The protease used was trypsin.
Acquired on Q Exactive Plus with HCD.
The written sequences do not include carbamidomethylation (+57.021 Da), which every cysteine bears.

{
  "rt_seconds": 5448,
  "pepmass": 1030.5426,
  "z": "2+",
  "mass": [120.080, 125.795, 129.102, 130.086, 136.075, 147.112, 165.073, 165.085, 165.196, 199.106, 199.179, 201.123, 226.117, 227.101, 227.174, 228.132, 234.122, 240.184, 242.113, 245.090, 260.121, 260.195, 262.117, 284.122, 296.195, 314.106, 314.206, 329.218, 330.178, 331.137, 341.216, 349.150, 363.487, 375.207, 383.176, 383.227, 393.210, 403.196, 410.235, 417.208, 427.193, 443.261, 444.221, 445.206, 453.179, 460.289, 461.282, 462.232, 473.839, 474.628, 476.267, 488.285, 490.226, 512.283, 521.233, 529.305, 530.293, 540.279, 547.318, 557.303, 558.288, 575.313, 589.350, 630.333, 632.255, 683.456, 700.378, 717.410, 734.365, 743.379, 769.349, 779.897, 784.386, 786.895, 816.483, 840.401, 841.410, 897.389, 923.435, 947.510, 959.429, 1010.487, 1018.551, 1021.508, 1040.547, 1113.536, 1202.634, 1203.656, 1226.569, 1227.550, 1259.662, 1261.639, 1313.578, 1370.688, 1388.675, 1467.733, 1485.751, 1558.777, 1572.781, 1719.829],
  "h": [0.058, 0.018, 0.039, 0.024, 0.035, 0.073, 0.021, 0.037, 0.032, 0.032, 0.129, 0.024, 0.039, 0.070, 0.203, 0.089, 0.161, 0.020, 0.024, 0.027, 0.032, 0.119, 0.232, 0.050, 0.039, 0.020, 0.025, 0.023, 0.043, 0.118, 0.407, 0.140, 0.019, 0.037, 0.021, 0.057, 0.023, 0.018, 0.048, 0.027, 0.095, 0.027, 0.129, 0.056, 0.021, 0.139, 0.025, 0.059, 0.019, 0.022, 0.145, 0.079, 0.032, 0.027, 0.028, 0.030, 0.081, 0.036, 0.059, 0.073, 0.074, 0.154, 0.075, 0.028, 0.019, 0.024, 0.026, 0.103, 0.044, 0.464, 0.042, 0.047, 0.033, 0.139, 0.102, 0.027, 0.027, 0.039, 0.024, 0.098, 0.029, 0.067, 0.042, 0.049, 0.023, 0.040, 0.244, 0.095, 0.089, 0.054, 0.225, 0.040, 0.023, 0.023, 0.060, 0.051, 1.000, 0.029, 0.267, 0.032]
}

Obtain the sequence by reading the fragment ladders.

In neutral form, the 2+ precursor at m/z 1030.5426 has a mass of 2059.071 Da.

y series (read from the C-terminus; start 19.018, water plus a proton):
y1 147.112: +128.094 = K
y2 260.195: +113.083 = L/I
y4 476.267: +216.072 = a gap that fits D + T, or E + S (order open)
y5 589.350: +113.083 = L/I
y6 717.410: +128.060 = Q
y7 816.483: +99.073 = V
y8 947.510: +131.027 = M
y9 1018.551: +71.041 = A
y11 1202.634: +184.083 = a gap that fits P + S (order open)
y12 1259.662: +57.028 = G
y14 1485.751: +226.089 = a gap that fits E + P (order open)
y15 1572.781: +87.030 = S
The last y ion falls 487.30 short of MH+, which corresponds to a stretch of undetermined residues

b ladder as read from the N-terminus, with a proton (1.007) as the base:
b2 227.174: +226.167 = a mass that would fit L/I + L/I
b3 341.216: +114.042 = N
b4 488.285: +147.069 = F
b5 575.313: +87.028 = S
b(n) 1113.536: +538.223 = a stretch of undetermined residues

What the steps support is <226.167>NFS<226.089>G<184.083>AMVQL<216.072>LK; they leave the rest open. Read L as L or I.

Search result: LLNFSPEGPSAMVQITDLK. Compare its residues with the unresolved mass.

226.167 = LL (calculated 226.168)
226.089 = PE (calculated 226.095)
184.083 = PS (calculated 184.085)
216.072 = TD (calculated 216.075)
Its calculated mass is 2059.066 Da, and the precursor gives 2059.071.

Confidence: firm
Annotation:
| m/z | ion |
|---|---|
| 120.080 | immonium F |
| 129.102 | y1-H2O |
| 130.086 | y1-NH3 |
| 147.112 | y1 |
| 199.106 | int. PE-CO |
| 199.179 | a2 |
| 227.101 | int. PE |
| 227.174 | b2 |
| 228.132 | int. LN |
| 234.122 | int. NF-CO |
| 242.113 | int. GPS |
| 260.195 | y2 |
| 262.117 | int. NF |
| 284.122 | int. PEG |
| 331.137 | int. NFS-H2O |
| 341.216 | b3 |
| 349.150 | int. NFS |
| 460.289 | a4 |
| 462.232 | int. LNFS |
| 476.267 | y4 |
| 488.285 | b4 |
| 547.318 | a5 |
| 557.303 | b5-H2O |
| 558.288 | b5-NH3 |
| 575.313 | b5 |
| 589.350 | y5 |
| 630.333 | y12(2+) |
| 700.378 | y6-NH3 |
| 717.410 | y6 |
| 734.365 | y14-H2O(2+) |
| 743.379 | y14(2+) |
| 784.386 | b7-NH3 |
| 786.895 | y15(2+) |
| 816.483 | y7 |
| 841.410 | b8-NH3 |
| 947.510 | y8 |
| 1018.551 | y9 |
| 1113.536 | b11 |
| 1202.634 | y11 |
| 1226.569 | b12-H2O |
| 1227.550 | b12-NH3 |
| 1259.662 | y12 |
| 1370.688 | y13-H2O |
| 1467.733 | y14-H2O |
| 1485.751 | y14 |
| 1572.781 | y15 |